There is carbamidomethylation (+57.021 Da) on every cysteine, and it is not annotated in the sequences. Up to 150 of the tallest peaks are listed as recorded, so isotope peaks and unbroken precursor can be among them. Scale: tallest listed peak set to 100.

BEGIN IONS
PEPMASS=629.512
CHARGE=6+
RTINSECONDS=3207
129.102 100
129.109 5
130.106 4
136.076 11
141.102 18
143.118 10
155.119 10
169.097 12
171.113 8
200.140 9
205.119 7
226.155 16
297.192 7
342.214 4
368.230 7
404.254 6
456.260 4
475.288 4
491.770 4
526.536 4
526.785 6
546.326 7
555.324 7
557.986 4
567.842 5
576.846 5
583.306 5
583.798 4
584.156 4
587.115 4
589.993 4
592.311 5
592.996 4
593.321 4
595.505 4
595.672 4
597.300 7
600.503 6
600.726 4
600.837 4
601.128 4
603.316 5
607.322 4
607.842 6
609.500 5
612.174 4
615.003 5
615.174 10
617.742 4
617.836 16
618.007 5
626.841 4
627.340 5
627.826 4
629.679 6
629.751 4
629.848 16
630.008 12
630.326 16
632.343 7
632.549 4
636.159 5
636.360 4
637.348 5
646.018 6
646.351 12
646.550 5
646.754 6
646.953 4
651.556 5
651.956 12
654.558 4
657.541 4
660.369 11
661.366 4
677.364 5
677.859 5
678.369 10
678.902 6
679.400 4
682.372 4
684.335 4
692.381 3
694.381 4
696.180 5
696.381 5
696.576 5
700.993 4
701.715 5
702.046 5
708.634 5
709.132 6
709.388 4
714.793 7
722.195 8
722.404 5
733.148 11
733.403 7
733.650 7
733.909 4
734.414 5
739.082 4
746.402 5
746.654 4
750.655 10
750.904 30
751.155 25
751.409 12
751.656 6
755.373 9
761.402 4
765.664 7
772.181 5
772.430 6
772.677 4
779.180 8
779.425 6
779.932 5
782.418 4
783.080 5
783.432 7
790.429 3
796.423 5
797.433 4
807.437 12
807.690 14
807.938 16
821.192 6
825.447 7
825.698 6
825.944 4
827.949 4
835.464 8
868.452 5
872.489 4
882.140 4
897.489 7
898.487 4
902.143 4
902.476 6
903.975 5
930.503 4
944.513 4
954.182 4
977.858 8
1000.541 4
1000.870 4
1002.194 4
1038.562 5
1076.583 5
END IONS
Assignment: APKAGGDSAKVNSAVYKDKSKPTDIRLSNINAAKAVS
How sure: 99%
Monoisotopic mass: 3771.0279 Da
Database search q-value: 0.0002
Taxon: Trichoplusia ni
Precursor neutral mass: 3771.028 Da
Order taken from the database: A1-P2, G5-D7, K10-V11, N12-S13, Y16-K19, S20-K21, P22-D24, I25-N29, K34-A35, V36-S37
Ions assigned: imm. Y (136.076); a2 (141.102); b2 (169.097); y2 (205.119); b3 (297.192); b4 (368.230); y4 (404.254); y5 (475.288); b11^2 (491.770); y6 (546.326); b13-18^2 (583.306); b13-17^2 (583.798); b13^2 (592.311); b7 (597.300); b14^2 (627.826); y7 (660.369); y7 isotope (661.366); b15^2 (677.364); y13^2 (678.902); y13^2 isotope (679.400); b8 (684.335); b21^3 (701.715); b21^3 isotope (702.046); b9 (755.373); y16^2 (835.464); b19^2 (944.513); b29^3 (1000.541); b29^3 isotope (1000.870)

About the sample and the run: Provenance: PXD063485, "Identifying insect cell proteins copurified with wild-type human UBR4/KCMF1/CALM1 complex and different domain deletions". Sample organism: Trichoplusia ni. Protease for the digest: Asp-N. Spectra were acquired by HCD fragmentation; the instrument was Orbitrap Exploris 480.